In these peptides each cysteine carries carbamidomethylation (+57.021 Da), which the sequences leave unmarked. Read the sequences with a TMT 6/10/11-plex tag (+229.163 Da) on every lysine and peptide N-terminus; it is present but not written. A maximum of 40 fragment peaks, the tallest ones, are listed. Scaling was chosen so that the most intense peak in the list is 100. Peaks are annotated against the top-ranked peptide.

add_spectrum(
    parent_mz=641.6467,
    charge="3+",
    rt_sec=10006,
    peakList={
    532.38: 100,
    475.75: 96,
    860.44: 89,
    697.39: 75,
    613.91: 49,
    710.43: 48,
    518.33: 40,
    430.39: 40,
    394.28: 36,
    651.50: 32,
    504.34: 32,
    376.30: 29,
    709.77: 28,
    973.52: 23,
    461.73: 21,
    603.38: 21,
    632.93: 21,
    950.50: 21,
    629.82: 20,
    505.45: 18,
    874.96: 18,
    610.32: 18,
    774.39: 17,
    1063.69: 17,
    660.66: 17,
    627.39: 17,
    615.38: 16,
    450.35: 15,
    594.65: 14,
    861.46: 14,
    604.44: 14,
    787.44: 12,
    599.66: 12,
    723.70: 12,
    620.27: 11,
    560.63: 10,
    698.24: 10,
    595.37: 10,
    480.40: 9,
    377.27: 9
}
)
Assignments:
532.38  b6++
475.75  b5++
860.44  y6
697.39  y5
613.91  b7++
394.28  b4++
973.52  y7
950.50  b5
874.96  b11++
610.32  y4
1063.69  b6
627.39  b3
450.35  y3
861.46  y6 iso1
787.44  b4
698.24  y5 iso1
480.40  b2
Interpretation: HIFCYLYSCFQR
Match confidence: 99%
Modified residues: only the fixed ones; Calculated monoisotopic mass: 1921.9170 Da; Precursor error: +0.6 ppm; Share of listed intensity explained: 56%; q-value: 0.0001; Protein's organism: Homo sapiens; Precursor neutral mass: 1921.918 Da; Order taken from the database: H1-I2, F10-Q11

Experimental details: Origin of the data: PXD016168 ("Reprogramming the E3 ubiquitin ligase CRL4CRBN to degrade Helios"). This one is from Homo sapiens. Sample conditions: run type: fraction series; strain: Jurkat; material: cells; health: T-cell acute lymphoblastic leukemia cell line; time: 4 hours; tmt channels: vehicle (DMSO) x3, ALV1 1 µM, ALV2 1 µM; fraction: 10. Enzyme: trypsin. Spectra were recorded on Orbitrap Fusion Lumos using CID fragmentation. Low-resolution MS/MS; allow 0.5 m/z on fragment masses.